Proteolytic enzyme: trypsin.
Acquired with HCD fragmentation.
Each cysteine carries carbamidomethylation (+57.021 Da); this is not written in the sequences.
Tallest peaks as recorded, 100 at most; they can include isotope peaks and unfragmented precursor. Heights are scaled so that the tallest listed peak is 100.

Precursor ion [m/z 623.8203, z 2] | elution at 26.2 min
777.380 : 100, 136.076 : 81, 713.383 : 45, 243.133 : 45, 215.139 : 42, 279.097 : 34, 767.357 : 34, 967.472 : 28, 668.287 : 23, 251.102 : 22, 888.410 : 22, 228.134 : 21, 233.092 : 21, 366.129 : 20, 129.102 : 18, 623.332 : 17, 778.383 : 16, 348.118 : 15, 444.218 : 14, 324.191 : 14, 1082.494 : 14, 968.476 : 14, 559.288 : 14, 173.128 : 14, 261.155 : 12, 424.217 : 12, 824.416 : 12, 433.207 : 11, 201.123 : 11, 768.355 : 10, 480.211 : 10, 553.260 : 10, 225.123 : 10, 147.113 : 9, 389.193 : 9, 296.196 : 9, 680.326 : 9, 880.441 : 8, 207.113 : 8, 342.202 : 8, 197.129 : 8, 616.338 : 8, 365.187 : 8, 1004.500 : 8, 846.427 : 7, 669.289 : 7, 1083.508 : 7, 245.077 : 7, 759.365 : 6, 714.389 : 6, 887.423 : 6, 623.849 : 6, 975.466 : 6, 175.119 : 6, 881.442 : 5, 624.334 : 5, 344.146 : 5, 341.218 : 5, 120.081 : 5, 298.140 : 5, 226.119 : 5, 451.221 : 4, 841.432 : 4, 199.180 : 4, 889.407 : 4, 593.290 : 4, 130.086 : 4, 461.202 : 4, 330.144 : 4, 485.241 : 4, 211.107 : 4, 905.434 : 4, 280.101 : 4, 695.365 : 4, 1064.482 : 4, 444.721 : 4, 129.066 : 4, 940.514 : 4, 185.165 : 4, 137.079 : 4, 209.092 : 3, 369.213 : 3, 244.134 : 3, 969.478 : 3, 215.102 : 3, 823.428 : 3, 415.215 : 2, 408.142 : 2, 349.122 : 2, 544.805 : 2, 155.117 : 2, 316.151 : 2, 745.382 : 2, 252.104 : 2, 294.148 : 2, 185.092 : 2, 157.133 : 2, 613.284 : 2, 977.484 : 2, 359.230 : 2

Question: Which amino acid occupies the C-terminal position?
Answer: K = lysine.

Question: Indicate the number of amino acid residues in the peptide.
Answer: Residue count: 11.

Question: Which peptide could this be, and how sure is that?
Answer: ELVQPSIDM[+15.9949]AK
Reliability: almost certain
Other contenders: none in contention

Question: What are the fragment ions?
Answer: 129.102 = y1-H2O; 130.086 = y1-NH3; 147.113 = y1; 201.123 = y2-NH3; 215.139 = a2; 225.123 = b2-H2O; 243.133 = b2; 244.134 = b2+i; 298.140 = int(SID-H2O); 316.151 = int(SID); 324.191 = b3-H2O; 341.218 = int(LVQ); 342.202 = b3; 365.187 = y3; 389.193 = y7²⁺; 444.218 = y8-H2O²⁺; 444.721 = y8-H2O²⁺+i; 480.211 = y4; 593.290 = y5; 680.326 = y6; 713.383 = y7-CH4SO; 714.389 = y7-CH4SO+i; 759.365 = y7-H2O; 777.380 = y7; 778.383 = y7+i; 887.423 = y8-H2O; 888.410 = y8-NH3; 889.407 = y8-NH3+i; 905.434 = y8; 1004.500 = y9

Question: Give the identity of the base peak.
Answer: The ion y7 gives the peak at m/z 777.380; it corresponds to the last 7 residues (PSIDMAK), charge 1+.

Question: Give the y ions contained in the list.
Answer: y1, y3, y4, y5, y6, y7, y8 and y9.

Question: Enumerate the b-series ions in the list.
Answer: b2 and b3.